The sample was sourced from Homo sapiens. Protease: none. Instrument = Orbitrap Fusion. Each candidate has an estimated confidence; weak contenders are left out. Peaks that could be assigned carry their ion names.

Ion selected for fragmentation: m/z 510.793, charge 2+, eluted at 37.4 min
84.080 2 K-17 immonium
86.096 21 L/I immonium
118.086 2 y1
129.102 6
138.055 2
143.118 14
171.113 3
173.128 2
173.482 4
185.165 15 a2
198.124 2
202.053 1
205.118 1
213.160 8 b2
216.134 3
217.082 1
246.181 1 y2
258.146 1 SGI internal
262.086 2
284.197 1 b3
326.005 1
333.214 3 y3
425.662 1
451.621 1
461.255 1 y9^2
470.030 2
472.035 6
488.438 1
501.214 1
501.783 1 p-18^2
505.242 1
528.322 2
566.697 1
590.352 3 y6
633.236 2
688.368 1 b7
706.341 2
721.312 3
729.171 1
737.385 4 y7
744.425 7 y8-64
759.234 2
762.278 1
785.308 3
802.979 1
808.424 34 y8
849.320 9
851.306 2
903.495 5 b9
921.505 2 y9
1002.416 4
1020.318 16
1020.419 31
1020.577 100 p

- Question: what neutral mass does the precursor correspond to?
  Subtract 1.00728 from the m/z and multiply the result by 2: 1019.571 Da.

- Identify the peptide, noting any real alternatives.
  {"VIAM[+15.9949]SGISKV": "99%"}